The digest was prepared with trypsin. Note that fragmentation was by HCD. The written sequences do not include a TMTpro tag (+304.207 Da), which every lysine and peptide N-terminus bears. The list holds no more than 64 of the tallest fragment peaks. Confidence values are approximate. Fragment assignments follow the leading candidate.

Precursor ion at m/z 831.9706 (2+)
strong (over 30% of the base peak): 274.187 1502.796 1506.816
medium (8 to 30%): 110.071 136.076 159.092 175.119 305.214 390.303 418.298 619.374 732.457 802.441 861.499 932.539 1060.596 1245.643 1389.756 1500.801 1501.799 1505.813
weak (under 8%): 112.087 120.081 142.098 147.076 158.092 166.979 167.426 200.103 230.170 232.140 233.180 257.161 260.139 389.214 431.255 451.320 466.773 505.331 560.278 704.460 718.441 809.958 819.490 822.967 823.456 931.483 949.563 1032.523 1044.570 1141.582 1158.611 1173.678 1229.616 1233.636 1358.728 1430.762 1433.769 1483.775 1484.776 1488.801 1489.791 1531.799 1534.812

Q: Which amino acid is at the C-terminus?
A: R = arginine.

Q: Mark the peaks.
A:
m/z 175.119: y1 +R
m/z 274.187: y2 +V
m/z 389.214: y3 +D
m/z 802.441: y7
m/z 931.483: y8 +E
m/z 1044.570: y9 +L
m/z 1158.611: y10 +N
m/z 1245.643: y11 +S
m/z 418.298: b1 +I
m/z 505.331: b2 +S
m/z 619.374: b3 +N
m/z 732.457: b4 +L
m/z 861.499: b5 +E
m/z 932.539: b6 +A
m/z 1060.596: b7 +Q
m/z 1173.678: b8 +I
m/z 1389.756: b10 +TD
m/z 158.092: y1-17
m/z 257.161: y2-17
m/z 1141.582: y10-17
m/z 390.303: a1
m/z 704.460: a4
m/z 822.967: precursor-18(2+)
m/z 823.456: precursor-17(2+)
m/z 200.103: int. AQ
m/z 112.087: immonium R-17
m/z 305.214: cleaved tag

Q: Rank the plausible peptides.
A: ISNLEAQITDVR (almost certain, 99%)

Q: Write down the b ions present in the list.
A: b1, b2, b3, b4, b5, b6, b7, b8 and b10.

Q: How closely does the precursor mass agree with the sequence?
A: The error is -0.4 ppm relative to the theoretical m/z of 831.9709.

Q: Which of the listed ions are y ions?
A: y1, y2, y3, y7, y8, y9, y10 and y11.